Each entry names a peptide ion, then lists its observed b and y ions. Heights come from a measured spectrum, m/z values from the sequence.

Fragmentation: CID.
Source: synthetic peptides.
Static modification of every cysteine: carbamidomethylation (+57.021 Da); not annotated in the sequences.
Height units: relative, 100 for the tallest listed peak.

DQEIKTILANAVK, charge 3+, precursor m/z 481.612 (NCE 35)
147.113	2	y1
159.113	1	y3^2+
216.134	1	y4^2+
244.093	15	b2
246.181	2	y2
251.653	2	y5^2+
308.195	25	y6^2+
317.218	2	y3
358.185	2	b6^2+
364.737	3	y7^2+
373.135	9	b3
414.727	17	b7^2+
415.261	14	y8^2+
431.261	15	y4
471.269	17	b8^2+
486.219	6	b4
502.298	56	y5
506.787	5	b9^2+
535.850	19	y10^2+
563.809	2	b10^2+
599.327	9	b11^2+
600.372	85	y11^2+
614.314	5	b5
615.382	100	y6
648.862	8	b12^2+
664.401	3	y12^2+
715.362	20	b6
728.466	3	y7
828.446	14	b7
829.514	9	y8
941.530	1	b8
957.609	1	y9
1012.567	1	b9
1070.693	1	y10
1197.647	1	b11
1199.736	1	y11

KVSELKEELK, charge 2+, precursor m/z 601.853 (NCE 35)
228.171	7	b2
260.197	39	y2
279.168	1	b5^2+
315.203	3	b3
343.216	1	b6^2+
380.234	2	y6^2+
389.239	7	y3
407.737	1	b7^2+
444.245	8	b4
472.258	3	b8^2+
488.271	32	y8^2+
518.282	15	y4
528.800	19	b9^2+
537.806	81	y9^2+
557.329	17	b5
646.377	17	y5
685.424	13	b6
759.461	23	y6
814.467	9	b7
888.504	8	y7
943.509	67	b8
975.536	100	y8
1056.594	38	b9
1074.604	46	y9

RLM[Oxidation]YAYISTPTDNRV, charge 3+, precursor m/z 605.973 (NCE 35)
209.118	1	b3^2+
252.132	1	y4^2+
270.192	1	b2
274.187	3	y2
326.168	2	b5^2+
351.182	42	y6^2+
388.230	7	y3
401.706	7	y7^2+
407.699	5	b6^2+
417.228	2	b3
445.222	5	y8^2+
464.241	33	b7^2+
501.764	3	y9^2+
503.257	8	y4
507.758	12	b8^2+
558.281	22	b9^2+
580.291	3	b4
583.296	11	y10^2+
651.328	3	b5
657.332	2	b11^2+
700.346	4	y12^2+
701.358	100	y6
714.845	3	b12^2+
771.867	2	b13^2+
802.405	11	y7
814.392	18	b6
830.406	1	y14^2+
849.917	6	b14^2+
889.437	14	y8
927.476	13	b7
1002.521	1	y9
1014.508	3	b8
1115.555	13	b9

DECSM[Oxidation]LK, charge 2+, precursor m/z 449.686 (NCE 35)
147.113	4	y1
245.077	41	b2
260.197	6	y2
327.651	11	y5^2+
392.172	8	y6^2+
405.107	18	b3
407.232	11	y3
492.139	2	b4
494.264	36	y4
639.175	2	b5
654.295	100	y5
752.259	6	b6
783.338	1	y6

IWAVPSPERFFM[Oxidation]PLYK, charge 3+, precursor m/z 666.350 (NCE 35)
212.134	1	y3^2+
300.171	14	b2
310.176	1	y2
334.178	1	y5^2+
371.208	14	b3
407.712	1	y6^2+
423.260	1	y3
470.276	9	b4
481.246	2	y7^2+
520.313	2	y4
559.297	1	y8^2+
567.329	2	b5
592.317	2	b10^2+
654.361	7	b6
667.348	1	y5
672.344	1	y10^2+
715.860	1	y11^2+
739.368	1	b12^2+
751.414	1	b7
764.387	98	y12^2+
813.921	9	y13^2+
814.417	14	y6
844.437	2	b14^2+
849.440	100	y14^2+
880.456	1	b8
942.479	7	y15^2+
961.485	1	y7
1036.557	1	b9
1117.586	1	y8
1183.626	1	b10
1246.629	1	y9
1430.714	1	y11
1697.872	1	y14

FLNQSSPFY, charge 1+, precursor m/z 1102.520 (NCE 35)
329.150	4	y2
375.203	4	b3
426.202	34	y3
503.261	30	b4
513.234	33	y4
590.293	16	b5
600.266	5	y5
677.325	96	b6
728.325	10	y6
774.378	9	b7
842.368	40	y7
921.446	100	b8
955.452	4	y8

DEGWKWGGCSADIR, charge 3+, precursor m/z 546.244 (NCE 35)
175.119	1	y1
202.119	1	y3^2+
245.077	13	b2
281.153	1	y5^2+
288.203	3	y2
302.098	6	b3
361.169	3	y6^2+
389.679	1	y7^2+
401.680	1	b6^2+
403.230	4	y3
418.190	2	y8^2+
430.190	1	b7^2+
458.701	2	b8^2+
474.267	5	y4
488.178	6	b4
511.230	9	y9^2+
538.716	2	b9^2+
561.299	9	y5
575.277	16	y10^2+
582.232	2	b10^2+
616.273	2	b5
617.751	2	b11^2+
668.317	24	y11^2+
675.264	3	b12^2+
696.828	100	y12^2+
721.330	1	y6
731.806	1	b13^2+
761.349	1	y13^2+
778.351	1	y7
802.352	1	b6
835.373	1	y8
859.373	1	b7
916.395	1	b8
1021.452	1	y9
1076.425	1	b9
1163.458	1	b10

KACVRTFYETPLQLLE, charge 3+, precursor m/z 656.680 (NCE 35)
200.139	1	b2
230.123	1	b4^2+
261.145	7	y2
308.173	1	b5^2+
360.170	1	b3
374.229	3	y3
432.231	1	b7^2+
459.238	1	b4
502.287	2	y4
578.284	2	b9^2+
615.340	1	b5
615.371	1	y5
628.808	6	b10^2+
677.335	1	b11^2+
712.424	2	y6
716.387	1	b6
733.877	10	b12^2+
755.401	1	y12^2+
797.906	41	b13^2+
804.935	1	y13^2+
813.472	1	y7
854.448	100	b14^2+
863.456	1	b7
884.951	1	y14^2+
910.990	76	b15^2+
920.469	2	y15^2+
942.514	1	y8
1026.519	1	b8
1105.578	1	y9
1155.562	1	b9
1256.609	1	b10
1466.746	1	b12

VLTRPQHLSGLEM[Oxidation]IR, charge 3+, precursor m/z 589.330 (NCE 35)
175.119	15	y1
213.160	12	b2
218.123	8	y3^2+
284.184	5	b5^2+
288.203	10	y2
314.207	23	b3
339.186	13	y5^2+
348.214	16	b6^2+
411.213	14	y7^2+
416.743	54	b7^2+
435.238	25	y3
467.755	15	y8^2+
470.309	16	b4
473.285	100	b8^2+
536.284	65	y9^2+
545.312	96	b10^2+
564.281	15	y4
567.361	76	b5
600.314	7	y10^2+
648.840	15	y11^2+
666.375	34	b12^2+
677.365	38	y5
695.420	17	b6
734.387	19	y6
739.893	4	b13^2+
777.414	61	y13^2+
796.435	14	b14^2+
821.419	65	y7
832.479	37	b7
833.956	12	y14^2+
934.503	31	y8
945.563	6	b8
1032.595	29	b9
1199.620	2	y10
1202.700	2	b11

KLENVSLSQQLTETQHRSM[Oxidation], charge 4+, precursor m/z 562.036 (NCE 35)
166.053	2	y1
186.118	1	b3^2+
205.097	1	y3^2+
225.439	1	y5^3+
242.186	1	b2
243.140	1	b4^2+
253.085	1	y2
259.122	1	y6^3+
273.626	1	y4^2+
292.674	2	b5^2+
302.136	1	y7^3+
336.190	14	b6^2+
371.229	3	b3
373.513	2	y9^3+
388.179	5	y6^2+
409.186	4	y3
416.200	6	y10^3+
436.248	13	b8^2+
452.701	9	y7^2+
458.886	11	y11^3+
485.272	9	b4
487.897	17	y12^3+
500.277	8	b9^2+
503.225	28	y8^2+
525.591	8	y13^3+
546.245	12	y4
559.767	1	y9^2+
584.340	24	b5
587.625	2	y15^3+
620.848	9	b11^2+
623.796	57	y10^2+
625.639	6	y16^3+
665.020	3	b17^3+
668.653	3	y17^3+
671.372	19	b6
674.304	5	y5
687.825	45	y11^2+
694.031	10	b18^3+
706.348	4	y18^3+
731.341	100	y12^2+
775.352	2	y6
784.456	20	b7
786.417	4	b14^2+
787.883	51	y13^2+
831.399	30	y14^2+
850.447	1	b15^2+
871.488	5	b8
904.394	1	y7
918.976	1	b16^2+
999.547	2	b9
1002.476	1	y17^2+
1005.442	1	y8
1040.543	1	b18^2+
1118.526	1	y9
1127.605	1	b10
1246.584	1	y10
1374.643	1	y11

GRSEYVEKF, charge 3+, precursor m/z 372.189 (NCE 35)
107.569	1	b2^2+
151.085	1	b3^2+
166.086	11	y1
212.116	2	y3^2+
214.130	2	b2
215.606	5	b4^2+
261.650	34	y4^2+
294.181	17	y2
297.138	43	b5^2+
301.162	2	b3
343.181	17	y5^2+
346.672	95	b6^2+
407.703	1	y6^2+
411.193	4	b7^2+
423.224	100	y3
430.204	15	b4
451.219	1	y7^2+
475.241	5	b8^2+
522.292	52	y4
529.269	2	y8^2+
593.268	29	b5
685.356	3	y5
692.336	1	b6
821.379	1	b7

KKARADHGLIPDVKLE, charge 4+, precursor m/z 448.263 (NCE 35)
129.102	1	b2^2+
148.060	1	y1
164.621	1	b3^2+
195.123	1	y3^2+
244.658	1	y4^2+
257.197	1	b2
261.145	1	y2
269.824	1	b7^3+
288.831	1	b8^3+
302.171	1	y5^2+
326.526	6	b9^3+
328.234	1	b3
335.703	1	b6^2+
350.697	100	y6^2+
364.221	46	b10^3+
389.239	1	y3
396.572	2	b11^3+
404.233	1	b7^2+
407.239	5	y7^2+
432.744	2	b8^2+
434.914	3	b12^3+
436.238	1	y12^3+
463.781	1	y8^2+
467.937	1	b13^3+
484.335	1	b4
488.308	4	y4
489.286	34	b9^2+
492.292	1	y9^2+
510.635	1	b14^3+
511.951	1	y14^3+
545.828	59	b10^2+
548.330	1	b15^3+
554.649	1	y15^3+
555.373	1	b5
594.354	1	b11^2+
603.335	3	y5
651.867	1	b12^2+
670.399	1	b6
700.388	31	y6
701.402	13	b13^2+
765.449	1	b14^2+
767.423	1	y14^2+
807.458	1	b7
813.472	1	y7
977.564	1	b9
1090.648	1	b10

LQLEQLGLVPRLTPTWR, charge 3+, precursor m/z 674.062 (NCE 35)
242.150	29	b2
280.153	1	y4^2+
330.677	1	y5^2+
355.234	11	b3
361.198	1	y2
387.219	1	y6^2+
465.269	1	y7^2+
484.277	7	b4
513.796	51	y8^2+
559.299	4	y4
563.330	32	y9^2+
612.335	5	b5
619.872	10	y10^2+
624.377	1	b11^2+
648.383	69	y11^2+
660.346	2	y5
704.925	35	y12^2+
725.419	9	b6
731.443	2	b13^2+
768.954	52	y13^2+
773.430	1	y6
782.441	3	b7
830.493	1	b15^2+
833.475	100	y14^2+
895.525	10	b8
923.533	1	b16^2+
929.532	1	y7
954.047	3	y16^2+
994.593	10	b9
1026.584	1	y8
1091.646	1	b10
1247.747	1	b11

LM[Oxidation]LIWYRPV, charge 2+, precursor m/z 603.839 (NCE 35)
215.139	13	y2
261.127	24	b2
267.655	1	y4^2+
371.240	21	y3
374.211	42	b3
487.295	44	b4
496.773	7	b7^2+
534.303	40	y4
545.299	4	b8^2+
547.297	4	y8^2+
673.374	19	b5
720.383	100	y5
833.467	31	y6
836.438	13	b6
946.551	49	y7
992.539	29	b7
1093.586	1	y8